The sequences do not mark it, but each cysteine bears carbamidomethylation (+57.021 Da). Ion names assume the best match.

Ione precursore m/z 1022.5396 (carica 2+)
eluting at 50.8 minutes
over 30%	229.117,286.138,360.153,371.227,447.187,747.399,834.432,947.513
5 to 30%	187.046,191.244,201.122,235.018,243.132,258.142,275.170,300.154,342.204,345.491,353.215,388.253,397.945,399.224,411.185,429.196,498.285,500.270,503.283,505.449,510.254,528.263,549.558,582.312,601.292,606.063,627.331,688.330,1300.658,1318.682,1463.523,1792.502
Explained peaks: y2 = 275.170, y3 = 388.253, y4 = 503.283, y6 = 747.399, y7 = 834.432, y8 = 947.513, y11 = 1318.682, b2 = 229.117, b3 = 286.138, b4 = 399.224, b5 = 528.263, b6 = 627.331, y3-NH3 = 371.227, b5-H2O = 510.254, a2 = 201.122, a3 = 258.142, a5 = 500.270, internal IE = 243.132, internal EGI = 300.154, internal PFD = 360.153, internal EGIE = 429.196, internal SPFD = 447.187, internal PFDLQ = 601.292
Hits:
1. VEGIEVVEEIISPFDLQK	secure
Molecular formula: C93H150N20O31
Calculated mass: 2043.0776 Da
Precursor error: -6.3 ppm
Share of listed intensity explained: 77%
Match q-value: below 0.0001
Protein: branched-chain-amino-acid transaminase (Fjoh_0141, A5FNP0)
Position in protein: 218-235
Species: Flavobacterium johnsoniae

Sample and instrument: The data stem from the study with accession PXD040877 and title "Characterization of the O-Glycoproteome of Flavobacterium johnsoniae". The sample was obtained from Flavobacterium johnsoniae UW101. The sample: strain: UW101; material: soluble fraction; extract: SDS-PAGE gel bands, trypsin digest. The protease here was trypsin. Instrument = Orbitrap Fusion Lumos.